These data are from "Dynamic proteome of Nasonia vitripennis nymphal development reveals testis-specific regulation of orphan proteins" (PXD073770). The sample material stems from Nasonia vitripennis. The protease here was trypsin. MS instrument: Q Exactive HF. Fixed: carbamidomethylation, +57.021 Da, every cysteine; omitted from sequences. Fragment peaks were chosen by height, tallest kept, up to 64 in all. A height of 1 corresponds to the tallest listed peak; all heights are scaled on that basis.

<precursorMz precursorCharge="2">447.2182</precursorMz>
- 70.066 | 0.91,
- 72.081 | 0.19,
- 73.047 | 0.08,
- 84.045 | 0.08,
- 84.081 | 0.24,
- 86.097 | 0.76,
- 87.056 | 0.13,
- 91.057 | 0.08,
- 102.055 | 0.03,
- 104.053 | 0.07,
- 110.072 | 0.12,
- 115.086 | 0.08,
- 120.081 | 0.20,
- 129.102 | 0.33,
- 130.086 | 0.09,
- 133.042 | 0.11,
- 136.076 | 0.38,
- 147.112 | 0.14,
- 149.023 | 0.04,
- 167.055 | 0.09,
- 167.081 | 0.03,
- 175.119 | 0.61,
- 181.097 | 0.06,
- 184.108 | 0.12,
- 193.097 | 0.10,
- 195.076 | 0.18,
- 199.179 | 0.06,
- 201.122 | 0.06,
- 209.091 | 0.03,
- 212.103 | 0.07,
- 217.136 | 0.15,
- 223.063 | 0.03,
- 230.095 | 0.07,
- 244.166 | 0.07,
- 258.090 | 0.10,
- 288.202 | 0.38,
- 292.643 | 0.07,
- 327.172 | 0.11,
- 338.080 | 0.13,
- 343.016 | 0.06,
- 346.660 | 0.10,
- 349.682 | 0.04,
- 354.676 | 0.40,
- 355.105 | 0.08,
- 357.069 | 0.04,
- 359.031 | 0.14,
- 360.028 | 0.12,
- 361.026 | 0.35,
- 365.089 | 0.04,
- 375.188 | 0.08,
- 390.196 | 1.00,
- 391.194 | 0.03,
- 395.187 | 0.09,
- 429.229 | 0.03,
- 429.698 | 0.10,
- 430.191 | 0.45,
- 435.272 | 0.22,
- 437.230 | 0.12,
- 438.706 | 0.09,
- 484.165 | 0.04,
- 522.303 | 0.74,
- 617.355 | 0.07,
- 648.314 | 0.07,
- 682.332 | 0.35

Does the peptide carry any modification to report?
No modifications to list.

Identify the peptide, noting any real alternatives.
NPCSFIR - confident, 99%

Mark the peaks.
70.066 imm(P) | 86.097 imm(L/I) | 87.056 a1 | 120.081 imm(F) | 133.042 imm(C(cam)) | 175.119 y1 | 184.108 a2 | 195.076 b2-NH3 | 212.103 b2 | 230.095 PC-CO internal | 258.090 PC internal | 288.202 y2 | 355.105 b3-NH3 | 390.196 y6^2 | 435.272 y3 | 438.706 p-NH3^2 | 522.303 y4 | 682.332 y5

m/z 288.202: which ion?
At m/z 288.202 the ion is y2, which denotes the last 2 residues (IR), charge 1+.